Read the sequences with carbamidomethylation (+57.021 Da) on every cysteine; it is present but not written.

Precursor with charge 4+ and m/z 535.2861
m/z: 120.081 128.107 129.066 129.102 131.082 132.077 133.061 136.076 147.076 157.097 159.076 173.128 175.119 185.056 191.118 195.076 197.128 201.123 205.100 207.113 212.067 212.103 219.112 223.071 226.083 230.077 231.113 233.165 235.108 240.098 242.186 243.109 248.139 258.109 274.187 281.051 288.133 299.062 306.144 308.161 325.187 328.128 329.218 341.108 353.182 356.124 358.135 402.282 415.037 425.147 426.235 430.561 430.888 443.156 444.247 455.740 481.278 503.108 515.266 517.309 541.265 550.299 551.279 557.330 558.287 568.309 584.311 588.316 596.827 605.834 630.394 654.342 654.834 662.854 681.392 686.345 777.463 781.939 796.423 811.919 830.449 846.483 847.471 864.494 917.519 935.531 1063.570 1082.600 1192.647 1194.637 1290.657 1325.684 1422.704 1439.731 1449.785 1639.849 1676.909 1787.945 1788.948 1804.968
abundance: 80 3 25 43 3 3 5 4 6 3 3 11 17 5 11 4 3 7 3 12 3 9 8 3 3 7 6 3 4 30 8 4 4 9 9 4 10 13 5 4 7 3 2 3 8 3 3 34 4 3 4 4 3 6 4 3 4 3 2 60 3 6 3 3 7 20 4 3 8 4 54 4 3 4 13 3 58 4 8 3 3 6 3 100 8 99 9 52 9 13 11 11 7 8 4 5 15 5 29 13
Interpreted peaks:
175.119  y1
274.187  y2
402.282  y3
517.309  y4
630.394  y5
777.463  y6
864.494  y7
935.531  y8
1082.600  y9
605.834  y10^2
662.854  y11^2
1439.731  y12
1639.849  y14
258.109  b2
846.483  y7-H2O
847.471  y7-NH3
917.519  y8-H2O
1192.647  y10-H2O
596.827  y10-H2O^2
654.342  y11-NH3^2
1422.704  y12-NH3
811.919  y14-NH3^2
240.098  b2-H2O
353.182  b3-H2O
481.278  b4-H2O
568.309  b5-H2O
681.392  b6-H2O
796.423  b7-H2O
455.740  b8-H2O^2
131.082  int AS-CO
159.076  int AS
173.128  int SL-CO
191.118  int FA-CO
201.123  int SL
207.113  int SF-CO
219.112  int FA
230.077  int N[Deamidated]N
235.108  int SF
242.186  int IK
243.109  int NQ
288.133  int FAS-H2O
306.144  int FAS
329.218  int IKS
358.135  int N[Deamidated]NQ
444.247  int KSLN[Deamidated]
120.081  F immonium
Hits:
  EQIKSLN[Deamidated]NQFASFIDKVR (90%)
  EQIKSLNN[Deamidated]QFASFIDKVR (10%)
The fragments leave the site open.
Elemental formula: C95H152N26O30; Protein match: Keratin, type II cytoskeletal 1 (KRT1, P04264); Residues: 182-199; Precursor neutral mass: 2137.115 Da; Order not fixed by the main ion series: E1-Q2, I3-K4, S5-L6

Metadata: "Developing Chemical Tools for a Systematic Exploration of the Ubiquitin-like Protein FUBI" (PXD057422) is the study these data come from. The sample is from Homo sapiens. The proteins underwent trypsin digestion. The instrument used was Orbitrap Exploris 480. Fragments with a clear isotope pattern were recalculated as singly charged ions.